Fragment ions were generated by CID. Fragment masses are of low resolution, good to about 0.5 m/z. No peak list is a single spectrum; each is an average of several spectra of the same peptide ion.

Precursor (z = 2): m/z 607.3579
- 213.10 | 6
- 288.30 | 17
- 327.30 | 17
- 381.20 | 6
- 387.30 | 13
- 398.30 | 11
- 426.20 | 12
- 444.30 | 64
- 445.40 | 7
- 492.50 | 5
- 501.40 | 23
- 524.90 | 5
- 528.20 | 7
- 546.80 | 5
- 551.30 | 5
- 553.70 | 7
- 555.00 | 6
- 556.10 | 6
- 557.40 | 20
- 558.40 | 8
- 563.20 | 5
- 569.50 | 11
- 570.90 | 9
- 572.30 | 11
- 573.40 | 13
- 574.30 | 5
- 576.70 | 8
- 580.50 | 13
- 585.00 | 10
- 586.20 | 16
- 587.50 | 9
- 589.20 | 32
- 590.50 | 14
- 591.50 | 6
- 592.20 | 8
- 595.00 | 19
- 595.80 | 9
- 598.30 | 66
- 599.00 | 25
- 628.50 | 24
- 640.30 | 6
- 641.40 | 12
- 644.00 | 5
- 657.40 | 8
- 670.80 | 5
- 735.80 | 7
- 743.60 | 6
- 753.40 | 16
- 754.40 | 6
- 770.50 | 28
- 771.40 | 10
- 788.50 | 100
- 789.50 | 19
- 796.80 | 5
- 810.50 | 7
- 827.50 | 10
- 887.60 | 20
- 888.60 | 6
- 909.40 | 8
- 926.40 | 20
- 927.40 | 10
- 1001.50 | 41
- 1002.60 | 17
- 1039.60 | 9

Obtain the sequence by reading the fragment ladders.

Precursor record: m/z 607.3579 | charge 2+ | neutral mass 1212.701 Da.

y series | from C-terminus | start H2O + H+ (19.018):
y2 288.30: +269.28 = a gap (could be L/I + R, in either order)
y3 387.30: +99.00 = V
y4 444.30: +57.00 = G
y5 557.40: +113.10 = L/I
y6 628.50: +71.10 = A
y? 788.50: +160.00 = a gap (could be C + G, in either order)
y? 887.60: +99.10 = V
y? 1001.50: +113.90 = N
Interval from the last y ion to the full peptide (MH+): 212.21 = a gap (could be D + P, or L/I + V, in either order)

b series read N-terminus first; origin at a proton (1.007):
b2 213.10: +212.09 = a gap (could be D + P, or L/I + V, in either order)
b3 327.30: +114.20 = N
b4 426.20: +98.90 = V
b? 586.20: +160.00 = a gap (could be C + G, in either order)
b? 657.40: +71.20 = A
b? 770.50: +113.10 = L/I
b? 827.50: +57.00 = G
b? 926.40: +98.90 = V
b? 1039.60: +113.20 = L/I
Final b -> MH+ less water: 156.10 = R

Sequence with mass gaps: {212.09}NV{160.00}ALGVLR. Any L could be I.

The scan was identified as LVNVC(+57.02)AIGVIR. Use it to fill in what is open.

The gap of 212.09 is LV, calculated 212.152.
The gap of 160.00 is C(+57.02), calculated 160.031.
Calculated mass 1212.701 Da; observed 1212.701 Da.

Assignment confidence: firm, 99%
Ions assigned: 788.50: y7, 598.30: precursor-H2O^2, 444.30: y4, 1001.50: y9, 770.50: b7, 628.50: y6, 501.40: y9^2, 926.40: b9, 557.40: y5, 887.60: y8, 789.50: y7 13C, 1002.60: y9 13C, 288.30: y2, 327.30: b3, 753.40: b7-NH3, 586.20: b5, 387.30: y3, 426.20: b4, 398.30: a4, 827.50: b8, 771.40: b7 13C, 927.40: b9 13C, 1039.60: b10, 909.40: b9-NH3, 657.40: b6, 445.40: y4 13C, 810.50: b8-NH3, 640.30: b6-NH3, 754.40: b7-NH3 13C, 213.10: b2, 888.60: y8 13C